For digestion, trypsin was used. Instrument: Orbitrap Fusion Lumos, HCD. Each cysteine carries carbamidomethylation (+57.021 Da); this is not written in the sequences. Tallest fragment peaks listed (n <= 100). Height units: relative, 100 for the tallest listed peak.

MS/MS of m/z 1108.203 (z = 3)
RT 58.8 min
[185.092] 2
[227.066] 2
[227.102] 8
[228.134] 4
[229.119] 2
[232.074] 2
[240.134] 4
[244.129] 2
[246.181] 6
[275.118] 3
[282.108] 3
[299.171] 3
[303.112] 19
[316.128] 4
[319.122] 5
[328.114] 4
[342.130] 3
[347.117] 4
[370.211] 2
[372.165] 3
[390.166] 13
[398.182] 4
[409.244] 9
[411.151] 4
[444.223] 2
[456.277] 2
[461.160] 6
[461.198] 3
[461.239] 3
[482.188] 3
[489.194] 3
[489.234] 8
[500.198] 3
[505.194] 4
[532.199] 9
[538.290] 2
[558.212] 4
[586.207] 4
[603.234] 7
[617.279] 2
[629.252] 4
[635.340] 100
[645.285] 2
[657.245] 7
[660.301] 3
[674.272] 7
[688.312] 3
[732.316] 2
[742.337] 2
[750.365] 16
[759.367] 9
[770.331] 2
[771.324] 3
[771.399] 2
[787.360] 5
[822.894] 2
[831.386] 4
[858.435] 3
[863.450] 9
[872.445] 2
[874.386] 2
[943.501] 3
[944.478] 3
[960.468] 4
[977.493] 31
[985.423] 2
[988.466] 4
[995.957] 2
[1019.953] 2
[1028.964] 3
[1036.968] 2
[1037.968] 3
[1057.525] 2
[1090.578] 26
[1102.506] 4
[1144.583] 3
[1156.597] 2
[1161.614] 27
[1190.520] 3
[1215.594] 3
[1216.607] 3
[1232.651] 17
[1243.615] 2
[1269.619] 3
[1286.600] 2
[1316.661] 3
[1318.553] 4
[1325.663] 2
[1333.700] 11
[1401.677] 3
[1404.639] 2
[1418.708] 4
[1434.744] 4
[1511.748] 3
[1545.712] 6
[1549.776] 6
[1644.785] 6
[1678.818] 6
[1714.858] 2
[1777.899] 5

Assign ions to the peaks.
246.181 y2 | 409.244 y3 | 538.290 y4 | 635.340 y5 | 750.365 y6 | 863.450 y7 | 977.493 y8 | 1090.578 y9 | 1161.614 y10 | 1232.651 y11 | 1333.700 y12 | 1434.744 y13 | 1549.776 y14 | 1678.818 y15 | 1777.899 y16 | 303.112 b3 | 489.194 b4 | 603.234 b5 | 674.272 b6 | 787.360 b7 | 874.386 b8 | 1318.553 b11 | 1545.712 b13 | 1644.785 b14 | 822.894 b14++ | 960.468 y8-NH3 | 1144.583 y10-NH3 | 1216.607 y21-NH3++ | 586.207 b5-NH3 | 657.245 b6-NH3 | 770.331 b7-NH3 | 985.423 b9-H2O | 1036.968 b18-H2O++ | 275.118 a3 | 461.198 a4 | 227.102 PE internal | 228.134 IN internal | 229.119 VE internal | 232.074 AC internal | 244.129 TAA internal | 299.171 NAL internal | 316.128 EW internal | 319.122 CW-CO internal | 342.130 DPE internal | 347.117 CW internal | 370.211 AAIN internal | 372.165 WNA internal | 390.166 PEY internal | 444.223 WEK internal | 461.160 CWN internal | 489.234 PEYV internal | 505.194 DPEY internal | 532.199 ACWN internal

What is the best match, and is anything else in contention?
AACWNALSEWEKVVEDTTAAINLDPEYVK
Chance of being right: 0.99

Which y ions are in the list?
y2, y3, y4, y5, y6, y7, y8, y9, y10, y11, y12, y13, y14, y15 and y16.

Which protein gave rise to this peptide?
Mitochondrial import receptor subunit-like protein (CTHT_0062880, G0SE88, Chaetomium thermophilum), residues 171 to 199.